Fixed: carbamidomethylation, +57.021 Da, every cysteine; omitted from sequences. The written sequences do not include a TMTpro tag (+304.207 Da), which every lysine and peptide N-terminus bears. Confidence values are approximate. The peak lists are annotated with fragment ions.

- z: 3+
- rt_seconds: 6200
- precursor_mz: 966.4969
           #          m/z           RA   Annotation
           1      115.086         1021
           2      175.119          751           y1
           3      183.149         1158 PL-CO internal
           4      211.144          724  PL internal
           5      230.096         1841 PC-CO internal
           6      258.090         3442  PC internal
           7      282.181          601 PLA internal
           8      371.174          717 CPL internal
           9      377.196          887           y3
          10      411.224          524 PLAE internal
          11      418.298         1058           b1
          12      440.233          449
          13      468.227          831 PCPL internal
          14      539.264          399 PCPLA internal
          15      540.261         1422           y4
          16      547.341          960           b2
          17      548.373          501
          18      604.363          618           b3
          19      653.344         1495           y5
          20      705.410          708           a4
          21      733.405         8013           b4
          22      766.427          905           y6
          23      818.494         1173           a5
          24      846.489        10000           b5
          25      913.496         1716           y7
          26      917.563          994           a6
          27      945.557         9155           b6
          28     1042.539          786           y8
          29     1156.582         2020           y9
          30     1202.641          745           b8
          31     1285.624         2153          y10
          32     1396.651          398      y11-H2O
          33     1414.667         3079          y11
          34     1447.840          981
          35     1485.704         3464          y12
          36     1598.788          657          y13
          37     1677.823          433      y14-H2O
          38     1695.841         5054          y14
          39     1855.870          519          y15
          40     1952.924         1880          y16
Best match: LEGELVPCPLAEENEFILYAMR [99%]
Modifications: only the fixed ones; Formula: C124[13C]7H206N28[15N]2O39S2; Monoisotopic mass: 2896.4675 Da; Stretches of unproven order: A20-M21

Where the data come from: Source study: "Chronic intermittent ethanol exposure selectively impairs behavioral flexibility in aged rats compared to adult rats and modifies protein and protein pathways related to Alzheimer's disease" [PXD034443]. The sample is from Rattus norvegicus. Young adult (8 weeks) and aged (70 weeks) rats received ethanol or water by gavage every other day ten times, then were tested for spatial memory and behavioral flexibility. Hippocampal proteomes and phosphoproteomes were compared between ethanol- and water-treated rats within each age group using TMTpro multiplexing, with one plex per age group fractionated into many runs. Experimental condition: material: hippocampus; time: aged (70 weeks old at start); tmt mix: ethanol gavage and water gavage rats; fraction: 21. Cleavage enzyme: trypsin. The instrument in this experiment was Q Exactive HF.